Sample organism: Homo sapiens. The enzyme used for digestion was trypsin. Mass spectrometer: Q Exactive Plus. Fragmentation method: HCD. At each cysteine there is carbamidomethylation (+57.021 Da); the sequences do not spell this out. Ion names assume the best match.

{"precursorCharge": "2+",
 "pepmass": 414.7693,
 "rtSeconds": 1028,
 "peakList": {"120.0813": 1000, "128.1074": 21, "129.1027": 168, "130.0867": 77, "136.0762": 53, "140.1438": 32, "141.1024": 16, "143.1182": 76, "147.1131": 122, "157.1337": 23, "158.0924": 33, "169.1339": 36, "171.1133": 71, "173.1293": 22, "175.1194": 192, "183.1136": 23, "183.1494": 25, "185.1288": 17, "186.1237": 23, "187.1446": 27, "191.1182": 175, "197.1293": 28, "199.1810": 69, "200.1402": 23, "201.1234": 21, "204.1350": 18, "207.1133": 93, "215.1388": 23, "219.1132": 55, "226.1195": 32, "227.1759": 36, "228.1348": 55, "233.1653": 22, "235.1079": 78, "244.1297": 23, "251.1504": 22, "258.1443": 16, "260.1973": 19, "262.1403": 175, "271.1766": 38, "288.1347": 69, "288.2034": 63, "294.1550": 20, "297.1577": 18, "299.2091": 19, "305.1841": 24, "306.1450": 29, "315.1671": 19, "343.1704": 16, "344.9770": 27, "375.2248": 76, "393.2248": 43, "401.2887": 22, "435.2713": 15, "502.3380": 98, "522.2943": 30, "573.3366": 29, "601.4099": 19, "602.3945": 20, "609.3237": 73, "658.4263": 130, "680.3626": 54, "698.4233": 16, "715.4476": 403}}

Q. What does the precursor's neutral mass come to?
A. By the relation M = (m/z − 1.00728) × 2, M is 827.524 Da.

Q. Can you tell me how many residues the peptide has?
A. 8 amino acid residues.

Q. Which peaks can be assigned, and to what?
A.
m/z 175.1194: y1 +R
m/z 288.2034: y2 +L
m/z 401.2887: y3 +L
m/z 502.3380: y4 +T
m/z 601.4099: y5 +V
m/z 658.4263: y6 +G
m/z 715.4476: y7 +G
m/z 171.1133: b2 +IG
m/z 228.1348: b3 +G
m/z 158.0924: y1-NH3
m/z 271.1766: y2-NH3
m/z 698.4233: y7-NH3
m/z 143.1182: a2
m/z 200.1402: a3
m/z 258.1443: int. GVT
m/z 315.1671: int. GGVT

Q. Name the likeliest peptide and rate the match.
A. {"IGGVTLLR": "99%"}

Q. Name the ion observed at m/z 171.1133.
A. m/z 171.1133 is labelled b2, which refers to the first 2 residues (IG), charge 1+.